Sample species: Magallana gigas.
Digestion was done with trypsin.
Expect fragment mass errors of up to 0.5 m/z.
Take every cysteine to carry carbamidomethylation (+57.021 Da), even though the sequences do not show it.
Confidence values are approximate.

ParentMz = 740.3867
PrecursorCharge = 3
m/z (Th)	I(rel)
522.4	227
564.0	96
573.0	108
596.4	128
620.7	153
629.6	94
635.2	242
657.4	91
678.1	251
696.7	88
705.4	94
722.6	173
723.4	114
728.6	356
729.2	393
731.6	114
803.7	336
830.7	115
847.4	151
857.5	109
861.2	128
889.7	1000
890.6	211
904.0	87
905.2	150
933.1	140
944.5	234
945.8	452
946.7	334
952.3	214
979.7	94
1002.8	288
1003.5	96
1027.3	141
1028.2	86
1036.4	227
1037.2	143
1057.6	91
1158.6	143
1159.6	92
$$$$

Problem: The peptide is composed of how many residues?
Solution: The peptide has 20 residues.

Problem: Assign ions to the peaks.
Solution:
y5	657.4
y7	857.5
y8	944.5
y9	1057.6
y10	1158.6
y12(2+)	678.1
y14(2+)	803.7
y15(2+)	861.2
y16(2+)	889.7
y17(2+)	945.8
y18(2+)	1002.8
b7	728.6
b6-H2O	596.4
b8-H2O	847.4
b10-H2O(2+)	522.4
b11-H2O(2+)	573.0
y11(2+) or b12-H2O(2+)	629.6
y10 13C	1159.6

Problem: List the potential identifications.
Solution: QSILGDNHPVTISSLDFFTK
Confidence: very likely, 90%

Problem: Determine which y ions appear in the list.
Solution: y5, y7, y8, y9, y10, y12, y14, y15, y16, y17 and y18.

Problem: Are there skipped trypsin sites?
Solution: Missed sites: 0.

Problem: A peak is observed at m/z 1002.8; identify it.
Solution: m/z 1002.8 is assigned as y18(2+), that is, the last 18 residues (ILGDNHPVTISSLDFFTK), charge 2+.